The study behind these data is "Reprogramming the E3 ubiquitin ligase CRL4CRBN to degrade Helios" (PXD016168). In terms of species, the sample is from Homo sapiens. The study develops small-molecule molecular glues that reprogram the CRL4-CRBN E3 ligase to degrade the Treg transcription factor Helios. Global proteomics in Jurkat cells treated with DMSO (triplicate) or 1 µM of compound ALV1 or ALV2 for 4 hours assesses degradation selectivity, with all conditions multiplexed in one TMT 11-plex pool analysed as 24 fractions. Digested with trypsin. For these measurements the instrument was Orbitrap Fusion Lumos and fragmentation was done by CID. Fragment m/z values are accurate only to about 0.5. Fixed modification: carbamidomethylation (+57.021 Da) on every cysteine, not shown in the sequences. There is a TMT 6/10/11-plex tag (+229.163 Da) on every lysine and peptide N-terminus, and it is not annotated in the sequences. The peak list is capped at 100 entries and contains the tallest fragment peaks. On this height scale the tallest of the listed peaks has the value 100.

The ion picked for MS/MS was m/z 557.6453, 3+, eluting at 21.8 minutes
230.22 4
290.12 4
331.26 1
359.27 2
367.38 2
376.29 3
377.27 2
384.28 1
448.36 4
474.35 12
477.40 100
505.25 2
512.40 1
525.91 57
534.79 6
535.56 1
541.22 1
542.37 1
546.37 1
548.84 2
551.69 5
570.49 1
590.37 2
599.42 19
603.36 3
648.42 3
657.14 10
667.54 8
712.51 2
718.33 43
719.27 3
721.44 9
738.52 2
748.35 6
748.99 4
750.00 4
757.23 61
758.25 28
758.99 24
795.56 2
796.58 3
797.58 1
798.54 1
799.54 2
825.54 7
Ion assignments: 376.29 y1+ +K | 477.40 y4++ +GYK | 534.79 y5++ +D | 599.42 y6++ +E | 657.14 y7++ +D | 474.35 b2+ +ED | 603.36 b3+ +E | 718.33 b4+ +D | 525.91 y5-H2O++ | 719.27 b4+ 13C
Likeliest peptide: EDEDGYKK (99%)
Formula: C65[13C]12H122N13[15N]3O24
Monoisotopic mass: 1669.9132 Da
Precursor mass error: +0.5 ppm
Explained intensity: 55%
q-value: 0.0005
Protein: Zinc finger CCCH domain-containing protein 10 (ZC3H10, Q96K80)
Species: Homo sapiens
Observed mass: 1669.914 Da